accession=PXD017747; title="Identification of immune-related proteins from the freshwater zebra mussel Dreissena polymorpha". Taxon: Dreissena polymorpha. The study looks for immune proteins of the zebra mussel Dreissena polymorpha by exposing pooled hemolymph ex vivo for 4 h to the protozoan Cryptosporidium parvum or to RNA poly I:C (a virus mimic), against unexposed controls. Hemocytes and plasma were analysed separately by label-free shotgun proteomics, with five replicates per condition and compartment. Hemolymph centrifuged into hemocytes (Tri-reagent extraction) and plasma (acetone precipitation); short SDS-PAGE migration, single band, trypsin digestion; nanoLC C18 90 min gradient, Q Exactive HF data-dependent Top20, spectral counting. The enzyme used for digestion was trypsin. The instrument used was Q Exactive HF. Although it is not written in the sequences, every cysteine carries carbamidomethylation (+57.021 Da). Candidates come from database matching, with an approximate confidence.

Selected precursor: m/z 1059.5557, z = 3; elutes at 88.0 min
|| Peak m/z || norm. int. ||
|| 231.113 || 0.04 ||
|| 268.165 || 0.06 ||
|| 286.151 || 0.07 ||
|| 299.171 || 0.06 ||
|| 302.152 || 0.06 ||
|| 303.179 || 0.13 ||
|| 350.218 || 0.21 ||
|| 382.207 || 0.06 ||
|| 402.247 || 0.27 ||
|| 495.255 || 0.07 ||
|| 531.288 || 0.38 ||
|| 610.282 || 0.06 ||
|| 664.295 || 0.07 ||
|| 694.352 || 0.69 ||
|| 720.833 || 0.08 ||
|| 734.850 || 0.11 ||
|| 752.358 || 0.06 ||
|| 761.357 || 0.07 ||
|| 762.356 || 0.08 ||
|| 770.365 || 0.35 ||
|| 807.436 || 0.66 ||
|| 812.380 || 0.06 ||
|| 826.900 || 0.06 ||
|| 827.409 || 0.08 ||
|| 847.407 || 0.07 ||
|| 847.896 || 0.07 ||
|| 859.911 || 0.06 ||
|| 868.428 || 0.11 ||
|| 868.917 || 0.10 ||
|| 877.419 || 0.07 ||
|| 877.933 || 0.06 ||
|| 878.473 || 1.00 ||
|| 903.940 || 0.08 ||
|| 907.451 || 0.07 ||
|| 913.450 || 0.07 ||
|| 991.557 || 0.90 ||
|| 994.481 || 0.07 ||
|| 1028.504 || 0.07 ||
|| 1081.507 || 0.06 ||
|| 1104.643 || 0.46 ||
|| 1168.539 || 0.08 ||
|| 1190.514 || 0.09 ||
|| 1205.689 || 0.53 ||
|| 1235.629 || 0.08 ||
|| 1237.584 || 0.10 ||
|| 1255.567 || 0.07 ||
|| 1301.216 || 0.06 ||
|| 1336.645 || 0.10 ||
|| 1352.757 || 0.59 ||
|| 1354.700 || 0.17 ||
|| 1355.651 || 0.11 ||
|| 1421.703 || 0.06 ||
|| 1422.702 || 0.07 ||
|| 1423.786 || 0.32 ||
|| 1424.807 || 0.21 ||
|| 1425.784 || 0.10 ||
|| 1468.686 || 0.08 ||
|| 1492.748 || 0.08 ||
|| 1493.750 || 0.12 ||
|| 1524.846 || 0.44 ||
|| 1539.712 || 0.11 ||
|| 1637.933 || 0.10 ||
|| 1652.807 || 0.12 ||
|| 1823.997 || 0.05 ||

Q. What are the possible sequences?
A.
- VIHPAM(ox)QGGSSSSVNALTAFTLIALYEVQR [high]

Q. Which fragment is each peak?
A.
m/z 286.151: y2-NH3
m/z 299.171: int(NAL)
m/z 303.179: y2
m/z 350.218: b3
m/z 402.247: y3
m/z 531.288: y4
m/z 694.352: y5
m/z 734.850: b15 2+
m/z 761.357: b16-H2O 2+
m/z 770.365: b16 2+
m/z 807.436: y6
m/z 826.900: b17 2+
m/z 827.409: b17 2+ M+1
m/z 868.428: b18-H2O 2+
m/z 868.917: b18-NH3 2+
m/z 877.419: b18 2+
m/z 878.473: y7
m/z 903.940: b19-H2O 2+
m/z 907.451: b9
m/z 991.557: y8
m/z 994.481: b10
m/z 1028.504: b21-NH3 2+
m/z 1081.507: b11
m/z 1104.643: y9
m/z 1168.539: b12
m/z 1205.689: y10
m/z 1255.567: b13
m/z 1336.645: b14-H2O
m/z 1352.757: y11
m/z 1423.786: y12
m/z 1468.686: b15
m/z 1492.748: b29-H2O 2+
m/z 1524.846: y13
m/z 1539.712: b16
m/z 1637.933: y14
m/z 1652.807: b17

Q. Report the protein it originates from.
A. Uncharacterized protein (DPMN_108715, A0A9D4K9F4), residues 1092 to 1121.

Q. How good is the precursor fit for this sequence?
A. The mass error is +3.7 ppm, as the calculated m/z is 1059.5518.